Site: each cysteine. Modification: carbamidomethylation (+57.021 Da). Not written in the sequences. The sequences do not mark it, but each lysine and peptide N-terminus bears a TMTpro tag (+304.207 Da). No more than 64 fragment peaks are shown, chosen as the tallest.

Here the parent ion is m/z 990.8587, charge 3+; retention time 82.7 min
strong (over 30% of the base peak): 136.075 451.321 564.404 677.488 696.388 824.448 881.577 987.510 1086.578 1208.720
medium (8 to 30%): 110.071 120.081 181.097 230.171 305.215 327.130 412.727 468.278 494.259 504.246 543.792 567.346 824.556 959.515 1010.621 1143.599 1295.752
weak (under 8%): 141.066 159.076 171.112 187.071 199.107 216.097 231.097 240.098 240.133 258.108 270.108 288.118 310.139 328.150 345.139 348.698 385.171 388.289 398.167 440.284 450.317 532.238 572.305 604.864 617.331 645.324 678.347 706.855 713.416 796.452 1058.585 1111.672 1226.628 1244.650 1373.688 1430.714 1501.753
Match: YVEQYVGTEGASSSPTEGFLLK [99%]
PTMs: only the fixed ones
Error: +0.8 ppm
Matched intensity: 88%
Cleavages seen: 20 of 21
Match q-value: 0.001
Species: Homo sapiens
Assigned peaks:
- 120.081: immonium F
- 136.075: immonium Y
- 141.066: internal-GT-H2O
- 159.076: internal-GT
- 171.112: internal-PT-CO
- 181.097: internal-PT-H2O
- 187.071: internal-EG
- 199.107: internal-PT
- 216.097: internal-GAS
- 231.097: internal-TE
- 240.098: internal-EQ-H2O
- 258.108: internal-EQ
- 270.108: internal-GTE-H2O
- 288.118: internal-GTE
- 305.215: intact tag
- 310.139: internal-PTE-H2O
- 328.150: internal-PTE
- 345.139: internal-GTEG
- 385.171: internal-PTEG
- 440.284: a1
- 451.321: y1
- 468.278: b1
- 532.238: internal-PTEGF
- 564.404: y2
- 567.346: b2
- 604.864: y8++
- 645.324: internal-PTEGFL
- 677.488: y3
- 696.388: b3
- 796.452: a4
- 824.448: b4
- 824.556: y4
- 881.577: y5
- 959.515: a5
- 987.510: b5
- 1010.621: y6
- 1058.585: a6
- 1086.578: b6
- 1111.672: y7
- 1143.599: b7
- 1208.720: y8
- 1226.628: b8-H2O
- 1244.650: b8
- 1295.752: y9
- 1373.688: b9
- 1430.714: b10
- 1501.753: b11

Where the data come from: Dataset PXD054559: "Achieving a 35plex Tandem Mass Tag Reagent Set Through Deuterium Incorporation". Taxon: Homo sapiens. Sample conditions: material: cells. Enzyme used for proteolysis: trypsin. Fragmentation = HCD.